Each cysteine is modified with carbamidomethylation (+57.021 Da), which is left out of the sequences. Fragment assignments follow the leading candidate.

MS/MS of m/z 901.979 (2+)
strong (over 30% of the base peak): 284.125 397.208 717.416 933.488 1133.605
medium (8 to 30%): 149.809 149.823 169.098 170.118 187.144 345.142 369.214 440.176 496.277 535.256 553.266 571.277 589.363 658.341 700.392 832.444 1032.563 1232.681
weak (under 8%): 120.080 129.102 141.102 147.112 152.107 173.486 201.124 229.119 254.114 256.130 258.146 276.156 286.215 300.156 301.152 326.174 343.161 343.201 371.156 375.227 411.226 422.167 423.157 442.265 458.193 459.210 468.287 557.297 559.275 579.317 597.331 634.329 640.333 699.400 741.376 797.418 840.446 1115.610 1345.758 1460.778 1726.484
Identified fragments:
- y1 +K, 147.112
- y2 +E, 276.156
- y3 +V, 375.227
- y4 +K(+86.04), 589.363
- y5 +Q, 717.416
- y6 +D, 832.444
- y7 +T, 933.488
- y8 +V, 1032.563
- y9 +T, 1133.605
- y10 +V, 1232.681
- y11 +L, 1345.758
- y12 +D, 1460.778
- b4, 343.161
- b5 +D, 458.193
- b6 +L, 571.277
- y1-18, 129.102
- y2-18, 258.146
- y5-18, 699.400
- y5-17, 700.392
- y9-18, 1115.610
- b3-18, 254.114
- b5-18, 440.176
- b6-18, 553.266
- int. PA-28, 141.102
- int. PA, 169.098
- int. VT, 201.124
- int. DL, 229.119
- int. SPA, 256.130
- int. PAD, 284.125
- int. ADL, 300.156
- int. QK(+86.04), 343.201
- int. TDQ, 345.142
- int. SPAD, 371.156
- int. PADL, 397.208
- int. QK(+86.04)V, 442.265
- int. PADLV, 496.277
- int. DQK(+86.04)V, 557.297
- int. TDQK(+86.04), 559.275
Interpretation: SSPADLVTVTDQK(+86.04)VEK - 90%
Modified residues: hydroxyisobutyrylation on K13 | Molecular formula: C77H131N19O30 | Theoretical neutral mass: 1801.9309 Da | Explained intensity: 74% | Cleavages seen: 12 of 15 | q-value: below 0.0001 | Source protein: Inositol monophosphatase 1 (Impa1, O55023) | Protein's organism: Mus musculus | Measured neutral mass: 1801.943 Da

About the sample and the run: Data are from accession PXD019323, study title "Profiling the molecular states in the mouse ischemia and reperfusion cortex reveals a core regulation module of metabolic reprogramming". Sampled organism(s): Mus musculus. Digestion protease: trypsin. Peptides were fragmented with HCD and the spectra were recorded on Q Exactive Plus.